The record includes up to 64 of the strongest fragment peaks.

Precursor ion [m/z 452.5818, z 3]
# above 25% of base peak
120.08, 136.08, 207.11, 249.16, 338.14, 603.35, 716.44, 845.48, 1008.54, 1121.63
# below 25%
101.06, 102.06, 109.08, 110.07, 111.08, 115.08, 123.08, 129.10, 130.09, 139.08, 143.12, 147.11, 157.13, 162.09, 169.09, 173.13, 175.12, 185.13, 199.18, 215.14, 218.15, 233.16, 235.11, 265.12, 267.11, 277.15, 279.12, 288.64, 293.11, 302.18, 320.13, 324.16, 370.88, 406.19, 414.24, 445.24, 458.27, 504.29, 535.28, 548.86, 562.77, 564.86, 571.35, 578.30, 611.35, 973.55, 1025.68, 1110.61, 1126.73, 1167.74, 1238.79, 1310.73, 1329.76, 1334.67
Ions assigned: 102.06 imm E, 120.08 imm F, 136.08 imm Y, 175.12 y1, 207.11 a2, 235.11 b2, 249.16 internal-LY-CO, 265.12 internal-YE-CO, 277.15 internal-LY, 293.11 internal-YE, 302.18 y5(2+), 406.19 internal-LYE, 414.24 y7-H2O(2+), 504.29 y4, 603.35 y5, 716.44 y6, 845.48 y7, 1008.54 y8, 1121.63 y9
Best hit: SFLYEIVSNKR 99%
Modifications: none; Chemical formula: C62H98N16O18; Calculated monoisotopic mass: 1354.7245 Da; Bond coverage: 7 of 10; Precursor neutral mass: 1354.724 Da

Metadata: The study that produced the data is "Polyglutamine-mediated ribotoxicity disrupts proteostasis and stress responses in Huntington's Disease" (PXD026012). The study covers Homo sapiens and Mus musculus. Conditions of this sample: method: HCD, Orbitrap MS/MS peak list (MaxQuant). Proteolysis was carried out with trypsin. Charge deconvolution was applied to those fragments whose charge was readable.